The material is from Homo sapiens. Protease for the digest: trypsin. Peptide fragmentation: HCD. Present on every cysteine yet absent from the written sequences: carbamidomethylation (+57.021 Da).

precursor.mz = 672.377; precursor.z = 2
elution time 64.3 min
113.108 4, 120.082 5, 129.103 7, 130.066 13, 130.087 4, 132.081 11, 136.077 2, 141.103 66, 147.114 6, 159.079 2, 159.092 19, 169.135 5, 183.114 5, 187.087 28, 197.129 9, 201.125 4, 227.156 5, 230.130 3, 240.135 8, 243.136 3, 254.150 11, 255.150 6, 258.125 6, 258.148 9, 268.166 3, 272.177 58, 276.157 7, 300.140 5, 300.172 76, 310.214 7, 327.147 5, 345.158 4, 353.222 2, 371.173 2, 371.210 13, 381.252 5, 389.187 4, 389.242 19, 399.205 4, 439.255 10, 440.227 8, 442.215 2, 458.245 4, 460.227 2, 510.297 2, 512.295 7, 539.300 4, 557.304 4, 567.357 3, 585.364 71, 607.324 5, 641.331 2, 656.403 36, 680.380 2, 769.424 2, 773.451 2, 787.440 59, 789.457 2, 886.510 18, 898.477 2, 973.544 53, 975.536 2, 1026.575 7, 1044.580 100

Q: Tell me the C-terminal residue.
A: Lysine, K.

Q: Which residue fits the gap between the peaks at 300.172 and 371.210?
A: The observed gap, 71.038, agrees with the residue mass of alanine (A), 71.037.

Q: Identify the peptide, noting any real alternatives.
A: LWASVMAPVLEK - 99%

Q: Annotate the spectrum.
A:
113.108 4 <?>, 120.082 5 <?>, 129.103 7 <y1-18>, 130.066 13 <?>, 130.087 4 <y1-17>, 132.081 11 <?>, 136.077 2 <?>, 141.103 66 <?>, 147.114 6 <y1>, 159.079 2 <?>, 159.092 19 <Imm-W>, 169.135 5 <internal PV-28>, 183.114 5 <?>, 187.087 28 <?>, 197.129 9 <internal PV>, 201.125 4 <?>, 227.156 5 <?>, 230.130 3 <internal WA-28>, 240.135 8 <?>, 243.136 3 <internal LE>, 254.150 11 <?>, 255.150 6 <?>, 258.125 6 <internal WA>, 258.148 9 <y2-18>, 268.166 3 <internal APV>, 272.177 58 <a2>, 276.157 7 <y2>, 300.140 5 <internal MAP>, 300.172 76 <b2>, 310.214 7 <internal PVL>, 327.147 5 <internal WAS-18>, 345.158 4 <internal WAS>, 353.222 2 <?>, 371.173 2 <?>, 371.210 13 <b3>, 381.252 5 <internal APVL>, 389.187 4 <internal ASVM>, 389.242 19 <y3>, 399.205 4 <internal VMAP>, 439.255 10 <internal PVLE>, 440.227 8 <b4-18>, 442.215 2 <?>, 458.245 4 <b4>, 460.227 2 <?>, 510.297 2 <?>, 512.295 7 <?>, 539.300 4 <b5-18>, 557.304 4 <?>, 567.357 3 <y5-18>, 585.364 71 <y5>, 607.324 5 <y11-17^2>, 641.331 2 <?>, 656.403 36 <y6>, 680.380 2 <?>, 769.424 2 <y7-18>, 773.451 2 <?>, 787.440 59 <y7>, 789.457 2 <?>, 886.510 18 <y8>, 898.477 2 <?>, 973.544 53 <y9>, 975.536 2 <?>, 1026.575 7 <y10-18>, 1044.580 100 <y10>

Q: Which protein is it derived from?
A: Pleckstrin homology domain-containing family G member 5 (PLEKHG5, O94827), residues 397 to 408.